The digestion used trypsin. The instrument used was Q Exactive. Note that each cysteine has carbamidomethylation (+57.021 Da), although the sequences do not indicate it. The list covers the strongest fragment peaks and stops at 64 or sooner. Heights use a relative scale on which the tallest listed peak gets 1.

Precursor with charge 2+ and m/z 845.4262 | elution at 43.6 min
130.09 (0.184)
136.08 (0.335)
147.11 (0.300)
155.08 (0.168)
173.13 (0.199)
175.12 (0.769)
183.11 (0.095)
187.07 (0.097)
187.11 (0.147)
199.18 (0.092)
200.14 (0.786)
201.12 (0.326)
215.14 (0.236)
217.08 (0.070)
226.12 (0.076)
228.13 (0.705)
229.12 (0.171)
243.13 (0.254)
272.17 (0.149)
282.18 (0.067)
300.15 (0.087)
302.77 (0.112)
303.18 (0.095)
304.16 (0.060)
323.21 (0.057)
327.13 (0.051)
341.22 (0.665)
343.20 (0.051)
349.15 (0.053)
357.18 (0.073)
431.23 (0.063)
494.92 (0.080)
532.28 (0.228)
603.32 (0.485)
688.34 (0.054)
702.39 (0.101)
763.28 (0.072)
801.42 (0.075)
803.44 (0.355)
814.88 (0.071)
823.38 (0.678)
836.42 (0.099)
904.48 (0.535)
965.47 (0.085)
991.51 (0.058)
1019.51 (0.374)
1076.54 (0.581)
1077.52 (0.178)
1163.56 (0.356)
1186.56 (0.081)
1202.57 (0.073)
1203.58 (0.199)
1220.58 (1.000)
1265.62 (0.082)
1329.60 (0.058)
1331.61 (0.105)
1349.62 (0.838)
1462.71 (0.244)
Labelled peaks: {"175.12": "y1 +R", "303.18": "y2 +Q", "431.23": "y3 +Q", "532.28": "y4 +T", "603.32": "y5 +A", "702.39": "y6 +V", "803.44": "y7 +T", "904.48": "y8 +T", "1019.51": "y9 +N[Deamidated]", "1076.54": "y10 +G", "1163.56": "y11 +S", "1220.58": "y12 +G", "1349.62": "y13 +E", "1462.71": "y14 +L", "228.13": "b2 +NL", "341.22": "b3 +L", "1202.57": "y12-H2O", "1331.61": "y13-H2O", "323.21": "b3-H2O", "200.14": "a2", "836.42": "parent-H2O(2+)", "173.13": "internal TV-CO", "183.11": "internal TV-H2O", "187.07": "internal EG", "201.12": "internal TV", "215.14": "internal LE-CO", "217.08": "internal N[Deamidated]T", "243.13": "internal LE", "300.15": "internal LEG"}
Candidate: NLLEGSGN[Deamidated]TTVATQQR
ID confidence: 0.99
Lower-ranked matches: none in contention
Formula: C68H116N22O28
Precursor error: +2.9 ppm
Bond coverage: 14 of 15
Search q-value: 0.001
Measured neutral mass: 1688.838 Da